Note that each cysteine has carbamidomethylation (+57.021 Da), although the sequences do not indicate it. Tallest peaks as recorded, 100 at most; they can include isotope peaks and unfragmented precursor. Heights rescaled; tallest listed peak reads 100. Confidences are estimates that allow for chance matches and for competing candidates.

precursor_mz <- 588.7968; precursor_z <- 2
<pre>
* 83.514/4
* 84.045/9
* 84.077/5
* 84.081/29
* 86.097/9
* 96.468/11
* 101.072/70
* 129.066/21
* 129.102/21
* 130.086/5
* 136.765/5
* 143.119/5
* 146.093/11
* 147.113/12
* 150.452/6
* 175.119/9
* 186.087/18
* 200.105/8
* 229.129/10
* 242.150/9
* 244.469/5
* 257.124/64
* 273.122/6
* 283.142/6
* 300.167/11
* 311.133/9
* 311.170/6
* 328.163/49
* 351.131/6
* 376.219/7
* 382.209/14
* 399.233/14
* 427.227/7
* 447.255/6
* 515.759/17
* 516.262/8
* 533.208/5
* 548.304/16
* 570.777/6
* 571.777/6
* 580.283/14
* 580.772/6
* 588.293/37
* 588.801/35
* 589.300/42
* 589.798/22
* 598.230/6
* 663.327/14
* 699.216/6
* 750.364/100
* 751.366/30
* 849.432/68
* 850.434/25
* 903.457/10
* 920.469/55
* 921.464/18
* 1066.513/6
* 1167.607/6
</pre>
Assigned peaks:
84.045,imm(Q-NH3)
84.081,imm(K-NH3)
101.072,a2
129.066,b2
129.102,y1-H2O
130.086,y1-NH3
147.113,y1
186.087,GQ internal
200.105,QA internal
229.129,a3
257.124,b3
300.167,a4
311.133,b4-NH3
328.163,b4
376.219,y4
399.233,a5
427.227,b5
447.255,y5
515.759,y11-H2O++
516.262,y11-H2O++ M+1
548.304,y6
580.283,precursor-NH3++
663.327,y7
750.364,y8
751.366,y8 M+1
849.432,y9
850.434,y9 M+1
920.469,y10
Best match: AGQAVSDTASAAK (high)
Chemical formula: C47H81N15O20 | Backbone bonds with an ion: 9 of 12 | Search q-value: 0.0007 | Order not shown by the fragments: A1-G2, S10-A12

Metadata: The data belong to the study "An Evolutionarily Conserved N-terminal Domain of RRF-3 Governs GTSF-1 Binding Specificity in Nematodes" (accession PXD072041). Species listed for the study: Caenorhabditis briggsae and Pristionchus pacificus. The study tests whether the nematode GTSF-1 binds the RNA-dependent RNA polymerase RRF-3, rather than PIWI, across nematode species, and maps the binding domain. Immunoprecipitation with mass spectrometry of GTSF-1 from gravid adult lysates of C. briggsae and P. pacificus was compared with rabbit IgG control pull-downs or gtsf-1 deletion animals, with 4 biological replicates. Digest: trypsin. Acquisition details: instrument Q Exactive Plus, fragmentation HCD.